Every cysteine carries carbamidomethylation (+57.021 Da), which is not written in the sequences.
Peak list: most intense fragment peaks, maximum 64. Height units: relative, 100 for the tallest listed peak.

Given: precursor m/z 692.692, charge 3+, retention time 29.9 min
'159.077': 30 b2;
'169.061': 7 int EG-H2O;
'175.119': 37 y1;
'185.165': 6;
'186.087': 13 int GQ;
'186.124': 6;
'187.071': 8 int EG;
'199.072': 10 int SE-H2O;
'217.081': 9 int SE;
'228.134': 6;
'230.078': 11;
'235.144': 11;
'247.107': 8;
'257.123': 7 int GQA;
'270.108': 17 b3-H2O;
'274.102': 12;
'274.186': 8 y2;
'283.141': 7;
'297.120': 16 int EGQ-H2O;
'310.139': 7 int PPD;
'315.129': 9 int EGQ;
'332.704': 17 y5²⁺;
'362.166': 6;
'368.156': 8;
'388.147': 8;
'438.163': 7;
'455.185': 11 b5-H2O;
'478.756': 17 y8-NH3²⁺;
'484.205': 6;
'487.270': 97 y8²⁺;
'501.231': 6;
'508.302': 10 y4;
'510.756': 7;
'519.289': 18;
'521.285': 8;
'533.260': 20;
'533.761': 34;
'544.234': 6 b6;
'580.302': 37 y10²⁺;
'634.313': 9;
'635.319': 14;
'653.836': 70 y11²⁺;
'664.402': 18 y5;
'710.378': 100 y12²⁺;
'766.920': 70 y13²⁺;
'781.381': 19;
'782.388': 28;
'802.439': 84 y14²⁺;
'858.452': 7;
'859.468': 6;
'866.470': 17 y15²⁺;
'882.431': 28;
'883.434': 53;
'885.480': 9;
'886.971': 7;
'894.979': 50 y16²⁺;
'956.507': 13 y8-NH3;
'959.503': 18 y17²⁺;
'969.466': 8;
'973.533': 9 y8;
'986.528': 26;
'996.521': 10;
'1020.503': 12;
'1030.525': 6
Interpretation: ASEGQALLFGEPPDRPHVR (confidence 0.99)
Molecular formula: C91H142N28O28
Monoisotopic mass: 2075.0548 Da
Bonds covered: 13 of 18
From protein: PilH (pilH, O30385)
Protein's organism: Myxococcus xanthus
Precursor neutral mass: 2075.054 Da
Stretches of unproven order: A1-S2, G10-E11, P12-D14, P16-H17
Probably co-isolated: SADNLTFDGSSIR, 2+, precursor 691.83. Ions: 274.102 [b3], 388.147 [b4], 501.231 [b5], 519.289 [y5], 634.313 [y6], 781.381 [y7], 882.431 [y8]

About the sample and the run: The sample analysed here came from Myxococcus xanthus DK 1622. Sample conditions: strain: DK1622 derivative. Peptides were generated by digestion with trypsin. Note that the instrument was Q Exactive.